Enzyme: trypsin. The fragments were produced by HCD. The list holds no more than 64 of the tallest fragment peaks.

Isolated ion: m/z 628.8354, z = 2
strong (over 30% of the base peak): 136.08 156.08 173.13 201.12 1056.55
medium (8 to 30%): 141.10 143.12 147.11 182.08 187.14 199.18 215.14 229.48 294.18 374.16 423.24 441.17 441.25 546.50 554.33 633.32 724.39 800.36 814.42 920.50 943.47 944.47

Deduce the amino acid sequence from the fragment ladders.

The precursor ion (m/z 628.8354, charge 2+) has a neutral mass of 1255.656 Da.

y series, C-terminal end first, starting from the mass of water plus a proton (19.018):
y1 147.11: +128.09 = K
y2 294.18: +147.07 = F
y3 441.25: +147.07 = F
y4 554.33: +113.08 = L/I
y6 814.42: +260.09 = a gap (could be E + M, in either order)
y7 943.47: +129.05 = E
y8 1056.55: +113.08 = L/I
What is left from the last y ion to MH+: 200.11 = a gap (could be L/I + S, or T + V, in either order)

These singly charged ions give only part of the sequence: (200.11 Da)LE(260.09 Da)LFFK. Leu and Ile weigh the same, so both are written L.

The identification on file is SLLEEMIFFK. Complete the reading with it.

- SL: calculated 200.116, observed 200.11
- EM: calculated 260.083, observed 260.09
The whole peptide comes to 1255.652 Da, against 1255.656 measured.

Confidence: very strong
Matched peaks: a2 173.13, b2 201.12, y8 1056.55, y1 147.11, y6 814.42, y3 441.25, y7 943.47, y3-H2O 423.24, y4 554.33, y2 294.18